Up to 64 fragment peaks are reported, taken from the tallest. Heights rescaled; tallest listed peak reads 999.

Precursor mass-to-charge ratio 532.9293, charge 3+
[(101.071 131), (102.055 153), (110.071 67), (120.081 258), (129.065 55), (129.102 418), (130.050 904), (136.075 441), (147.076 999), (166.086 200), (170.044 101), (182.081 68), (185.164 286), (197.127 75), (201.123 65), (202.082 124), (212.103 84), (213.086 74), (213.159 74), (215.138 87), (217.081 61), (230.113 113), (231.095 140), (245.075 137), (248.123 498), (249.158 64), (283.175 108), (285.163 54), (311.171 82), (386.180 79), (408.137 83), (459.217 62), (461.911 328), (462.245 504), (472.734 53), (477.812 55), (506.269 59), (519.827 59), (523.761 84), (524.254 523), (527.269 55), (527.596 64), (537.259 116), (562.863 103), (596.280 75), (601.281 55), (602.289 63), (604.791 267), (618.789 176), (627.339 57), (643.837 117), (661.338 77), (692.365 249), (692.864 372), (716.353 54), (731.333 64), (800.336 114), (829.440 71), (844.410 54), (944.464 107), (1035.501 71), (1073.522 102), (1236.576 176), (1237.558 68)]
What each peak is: 101.071 imm. Q, 102.055 imm. E, 129.065 y1-18, 130.050 y1-17, 136.075 imm. Y, 147.076 y1, 202.082 b2, 230.113 b4^2, 231.095 y2-17, 248.123 y2, 408.137 int(DEY), 459.217 b4, 472.734 b8^2, 537.259 b9^2, 618.789 b10^2, 716.353 b6, 829.440 b7, 944.464 b8, 1236.576 b10
Assignment: SNKEKEIDEYITQ [0.99]
Modified residues: none
Chemical formula: C68H109N17O27
Theoretical neutral mass: 1595.7679 Da
Share of listed intensity explained: 42%
Bond coverage: 9 of 12
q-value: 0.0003
Protein match: Receptor expression-enhancing protein 2 (REEP2, Q9BRK0)
Location: 97-109
Organism: Homo sapiens
Neutral mass: 1595.766 Da
Specificity: one end was not made by the enzyme
Stretches of unproven order: S1-N2, K3-E4, K5-E6

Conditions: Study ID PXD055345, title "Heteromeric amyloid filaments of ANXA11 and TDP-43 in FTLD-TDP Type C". The analysed material came from Homo sapiens. Recorded for this sample: material: prefrontal cortex, sarkosyl-insoluble filament extract; clinical group: FTLD-TDP type C; extract: sarkosyl-insoluble, chymotrypsin digest; fraction: 1. The protease here was chymotrypsin. Instrument used: Q Exactive Plus. Fragmentation used: HCD.